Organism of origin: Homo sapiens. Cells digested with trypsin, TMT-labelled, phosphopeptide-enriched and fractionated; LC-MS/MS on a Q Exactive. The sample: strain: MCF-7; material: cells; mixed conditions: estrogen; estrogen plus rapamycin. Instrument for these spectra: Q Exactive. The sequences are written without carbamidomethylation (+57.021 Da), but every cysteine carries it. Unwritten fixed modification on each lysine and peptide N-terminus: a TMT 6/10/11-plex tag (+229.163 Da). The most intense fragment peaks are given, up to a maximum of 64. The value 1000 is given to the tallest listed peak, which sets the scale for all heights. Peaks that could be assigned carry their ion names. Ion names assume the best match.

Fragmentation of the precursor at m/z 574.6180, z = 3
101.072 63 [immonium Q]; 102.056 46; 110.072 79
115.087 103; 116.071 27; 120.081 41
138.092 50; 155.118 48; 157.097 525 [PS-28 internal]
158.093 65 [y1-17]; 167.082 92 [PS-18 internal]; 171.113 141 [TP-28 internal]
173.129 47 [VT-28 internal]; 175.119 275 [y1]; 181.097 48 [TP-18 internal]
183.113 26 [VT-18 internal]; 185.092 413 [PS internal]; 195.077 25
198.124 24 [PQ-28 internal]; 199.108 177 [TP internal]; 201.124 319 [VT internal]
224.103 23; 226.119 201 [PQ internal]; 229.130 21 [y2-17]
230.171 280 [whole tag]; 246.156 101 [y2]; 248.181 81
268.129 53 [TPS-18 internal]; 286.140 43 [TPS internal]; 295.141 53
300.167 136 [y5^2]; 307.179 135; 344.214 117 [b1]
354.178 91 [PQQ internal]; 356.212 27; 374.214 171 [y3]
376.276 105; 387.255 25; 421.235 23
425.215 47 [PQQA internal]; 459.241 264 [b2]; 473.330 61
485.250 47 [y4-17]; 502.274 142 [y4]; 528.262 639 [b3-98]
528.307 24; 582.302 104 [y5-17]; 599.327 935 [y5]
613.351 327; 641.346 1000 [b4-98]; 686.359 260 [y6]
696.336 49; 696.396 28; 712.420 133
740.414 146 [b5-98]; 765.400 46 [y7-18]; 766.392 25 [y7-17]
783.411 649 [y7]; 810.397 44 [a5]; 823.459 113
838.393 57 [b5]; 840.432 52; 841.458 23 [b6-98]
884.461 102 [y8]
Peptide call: NDS[+79.9663]LVTPSPQQAR
ID confidence: 0.99
Error: -1.5 ppm | Bond coverage: 10 of 12 | Precursor neutral mass: 1720.832 Da | Order taken from the database: S3-V5